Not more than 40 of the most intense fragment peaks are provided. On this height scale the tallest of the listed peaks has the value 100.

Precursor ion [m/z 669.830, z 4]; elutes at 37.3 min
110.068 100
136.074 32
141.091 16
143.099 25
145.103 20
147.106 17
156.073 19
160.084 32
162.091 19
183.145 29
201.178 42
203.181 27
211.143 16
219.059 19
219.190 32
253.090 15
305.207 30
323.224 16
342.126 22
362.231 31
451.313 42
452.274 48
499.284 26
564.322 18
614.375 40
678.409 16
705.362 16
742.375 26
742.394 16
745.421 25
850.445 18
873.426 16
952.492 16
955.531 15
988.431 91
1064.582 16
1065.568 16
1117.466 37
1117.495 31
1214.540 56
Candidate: [iTRAQ8plex]-GHNEMDEPMFTQPLMYK[iTRAQ8plex]
Posterior probability: 99%
Mods: an iTRAQ 8-plex tag on the N-terminus and an iTRAQ 8-plex tag on K17
Formula: C104[13C]14H182N28[15N]2O34S3
Calculated mass: 2675.3007 Da
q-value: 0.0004
Order not shown by the fragments: N3-E4, M9-L14
Peaks accounted for:
110.068	immonium H
136.074	immonium Y
342.126	int DEP
362.231	b1
451.313	y1
499.284	b2
614.375	y2
742.375	b4
745.421	y3
873.426	b5
988.431	b6
1117.495	b7
1214.540	b8

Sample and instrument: The sample analysed here came from Mus musculus. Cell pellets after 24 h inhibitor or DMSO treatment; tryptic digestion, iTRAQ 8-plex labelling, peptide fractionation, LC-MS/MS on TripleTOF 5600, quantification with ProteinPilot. Experimental condition: material: cultured fibroblast cells; time: 24 h treatment; medium: DMEM with 10% fetal bovine serum; mixed in run: normal NIH-3T3 and Ras-transformed NIH-3T3 cells treated with vehicle (DMSO), geldanamycin, PU-H71 or pochoxime A. Digestion of the proteins employed trypsin. Instrument = TripleTOF 5600.